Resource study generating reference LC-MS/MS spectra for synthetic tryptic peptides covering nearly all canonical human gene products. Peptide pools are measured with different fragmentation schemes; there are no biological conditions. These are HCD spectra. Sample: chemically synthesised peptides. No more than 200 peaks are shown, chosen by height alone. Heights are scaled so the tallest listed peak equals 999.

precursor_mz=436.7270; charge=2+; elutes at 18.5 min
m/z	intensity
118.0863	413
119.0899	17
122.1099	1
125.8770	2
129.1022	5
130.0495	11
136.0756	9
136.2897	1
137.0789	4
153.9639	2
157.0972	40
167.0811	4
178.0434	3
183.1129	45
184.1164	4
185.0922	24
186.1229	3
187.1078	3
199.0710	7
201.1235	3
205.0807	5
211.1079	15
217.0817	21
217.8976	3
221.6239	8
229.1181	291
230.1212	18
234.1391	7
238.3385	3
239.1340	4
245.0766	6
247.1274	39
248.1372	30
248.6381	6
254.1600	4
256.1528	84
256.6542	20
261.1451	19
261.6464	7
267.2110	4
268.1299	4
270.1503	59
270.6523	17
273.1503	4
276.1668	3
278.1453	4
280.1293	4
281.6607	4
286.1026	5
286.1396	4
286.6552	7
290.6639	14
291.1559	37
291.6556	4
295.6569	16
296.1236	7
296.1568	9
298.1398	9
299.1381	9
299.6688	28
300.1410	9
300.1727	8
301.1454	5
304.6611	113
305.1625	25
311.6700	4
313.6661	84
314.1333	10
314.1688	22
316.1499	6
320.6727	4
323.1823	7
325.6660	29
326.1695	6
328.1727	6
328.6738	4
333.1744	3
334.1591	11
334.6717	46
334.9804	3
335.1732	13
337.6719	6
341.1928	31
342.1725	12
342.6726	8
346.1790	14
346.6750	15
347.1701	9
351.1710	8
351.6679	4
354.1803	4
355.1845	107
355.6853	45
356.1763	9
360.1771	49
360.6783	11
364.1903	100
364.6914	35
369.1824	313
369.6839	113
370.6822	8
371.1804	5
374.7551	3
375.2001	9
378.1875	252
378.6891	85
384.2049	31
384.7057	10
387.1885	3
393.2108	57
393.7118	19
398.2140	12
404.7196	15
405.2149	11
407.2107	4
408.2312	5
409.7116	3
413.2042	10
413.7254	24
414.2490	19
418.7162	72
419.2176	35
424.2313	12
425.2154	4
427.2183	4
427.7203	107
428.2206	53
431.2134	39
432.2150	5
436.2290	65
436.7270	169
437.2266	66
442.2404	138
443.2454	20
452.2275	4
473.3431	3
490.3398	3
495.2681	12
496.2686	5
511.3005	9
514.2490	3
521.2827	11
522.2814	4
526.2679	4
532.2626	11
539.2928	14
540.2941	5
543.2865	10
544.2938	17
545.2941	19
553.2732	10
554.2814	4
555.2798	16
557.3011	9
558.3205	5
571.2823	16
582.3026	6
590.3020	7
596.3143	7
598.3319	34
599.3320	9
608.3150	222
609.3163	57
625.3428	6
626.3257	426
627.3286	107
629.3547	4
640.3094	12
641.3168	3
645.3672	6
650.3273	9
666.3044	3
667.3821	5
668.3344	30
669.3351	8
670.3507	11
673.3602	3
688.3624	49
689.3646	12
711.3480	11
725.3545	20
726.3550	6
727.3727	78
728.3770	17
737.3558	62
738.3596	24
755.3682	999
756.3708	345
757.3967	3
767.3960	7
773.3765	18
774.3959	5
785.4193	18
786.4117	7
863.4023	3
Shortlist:
- SPRTPSEV (prob. 99%)
Modified residues: none
Calculated monoisotopic mass: 871.4399 Da
Bond coverage: 7 of 7
Measured neutral mass: 871.439 Da
Order not shown by the fragments: none
Peak annotations:
y1+: 118.0863
y1+ M+1: 119.0899
a2+: 157.0972
b2-H2O+: 167.0811
b2+: 185.0922
int. SE-H2O: 199.0710
int. SE: 217.0817
b4++: 221.6239
y2-H2O+: 229.1181
y2-H2O+ M+1: 230.1212
y2+: 247.1274
int. PR: 254.1600
b5-H2O++: 261.1451
b5-H2O++ M+1: 261.6464
int. TPS-H2O: 268.1299
b5++: 270.1503
b5++ M+1: 270.6523
int. TPS: 286.1396
int. PSE-H2O: 296.1236
b6-H2O++: 304.6611
b6-H2O++ M+1: 305.1625
b6++: 313.6661
int. PSE: 314.1333
b6++ M+1: 314.1688
y3-H2O+: 316.1499
b3-H2O+: 323.1823
y3+: 334.1591
b3+: 341.1928
b7-H2O++: 369.1824
b7-H2O++ M+1: 369.6839
b7++: 378.1875
b7++ M+1: 378.6891
y7-H2O++: 384.2049
y7-H2O++ M+1: 384.7057
y7++: 393.2108
y7++ M+1: 393.7118
y4-H2O+: 413.2042
a4+: 414.2490
b4-H2O+: 424.2313
b4-NH3+: 425.2154
precursor-H2O++: 427.7203
precursor-H2O++ M+1: 428.2206
y4+: 431.2134
y4+ M+1: 432.2150
precursor++: 436.7270
precursor++ M+1: 437.2266
b4+: 442.2404
b4+ M+1: 443.2454
a5+: 511.3005
y5-H2O+: 514.2490
b5-H2O+: 521.2827
b5-H2O+ M+1: 522.2814
y5+: 532.2626
b5+: 539.2928
b5+ M+1: 540.2941
a6+: 598.3319
a6+ M+1: 599.3320
b6-H2O+: 608.3150
b6-H2O+ M+1: 609.3163
b6+: 626.3257
b6+ M+1: 627.3286
int. PRTPSE: 668.3344
int. PRTPSE M+1: 669.3351
y6-H2O+: 670.3507
y6+: 688.3624
y6+ M+1: 689.3646
a7+: 727.3727
a7+ M+1: 728.3770
b7-H2O+: 737.3558
b7-H2O+ M+1: 738.3596
b7+: 755.3682
b7+ M+1: 756.3708
y7+: 785.4193